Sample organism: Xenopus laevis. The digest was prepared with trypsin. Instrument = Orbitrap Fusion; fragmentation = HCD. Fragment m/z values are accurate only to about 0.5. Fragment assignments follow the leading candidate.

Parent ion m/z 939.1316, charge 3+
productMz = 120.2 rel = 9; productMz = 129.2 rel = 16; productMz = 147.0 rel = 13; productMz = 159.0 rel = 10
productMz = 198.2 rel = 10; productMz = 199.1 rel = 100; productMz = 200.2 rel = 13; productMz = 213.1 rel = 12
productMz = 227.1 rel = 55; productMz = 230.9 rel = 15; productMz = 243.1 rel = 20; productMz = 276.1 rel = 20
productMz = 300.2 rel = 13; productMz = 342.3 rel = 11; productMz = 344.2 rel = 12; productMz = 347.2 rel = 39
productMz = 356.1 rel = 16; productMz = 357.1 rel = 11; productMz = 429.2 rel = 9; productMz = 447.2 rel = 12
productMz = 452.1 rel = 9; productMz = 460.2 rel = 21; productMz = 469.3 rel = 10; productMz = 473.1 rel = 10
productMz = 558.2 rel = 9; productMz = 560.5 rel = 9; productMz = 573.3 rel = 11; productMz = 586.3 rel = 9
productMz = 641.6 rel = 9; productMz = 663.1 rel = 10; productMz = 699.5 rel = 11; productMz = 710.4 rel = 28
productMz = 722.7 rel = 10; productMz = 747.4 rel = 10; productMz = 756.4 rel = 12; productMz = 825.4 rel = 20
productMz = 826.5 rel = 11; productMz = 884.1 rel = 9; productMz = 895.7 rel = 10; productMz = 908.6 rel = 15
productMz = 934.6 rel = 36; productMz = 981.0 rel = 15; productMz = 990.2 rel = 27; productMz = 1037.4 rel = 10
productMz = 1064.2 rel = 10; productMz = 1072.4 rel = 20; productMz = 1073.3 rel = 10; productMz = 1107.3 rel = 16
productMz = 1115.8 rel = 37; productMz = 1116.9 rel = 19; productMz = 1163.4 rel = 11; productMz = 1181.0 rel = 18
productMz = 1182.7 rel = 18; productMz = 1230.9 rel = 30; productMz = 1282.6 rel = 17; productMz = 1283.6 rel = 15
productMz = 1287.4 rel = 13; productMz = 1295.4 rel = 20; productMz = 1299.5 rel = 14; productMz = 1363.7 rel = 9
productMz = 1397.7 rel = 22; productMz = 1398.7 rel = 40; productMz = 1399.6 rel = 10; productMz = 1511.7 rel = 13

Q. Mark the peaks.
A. y1+ +K at 147.0, y2+ +E at 276.1, y3+ +A at 347.2, y4+ +I at 460.2, y5+ +L at 573.3, y6+ +H at 710.4, y7+ +D at 825.4, y11+ at 1282.6, y12+ +D at 1397.7, y12++ at 699.5, y13++ +I at 756.4, y16++ +NNE at 934.6, y18++ +FQ at 1072.4, y19++ +S at 1115.8, y21++ +TE at 1230.9, y22++ +E at 1295.4, b2+ +LL at 227.1, b3+ +E at 356.1, b5+ +TE at 586.3, y1-H2O+ at 129.2, b11-H2O+ at 1287.4, a2+ at 199.1, a4+ at 429.2, imm F at 120.2, imm W at 159.0, y7+ isotope at 826.5, y11+ isotope at 1283.6

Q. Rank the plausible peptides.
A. LLETESFQNNEIDTGWLDHLIAEK (confident, 99%)

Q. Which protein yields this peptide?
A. acetyl-CoA carboxylase (LOC108715603, A0A1L8HZX3), residues 700 to 723.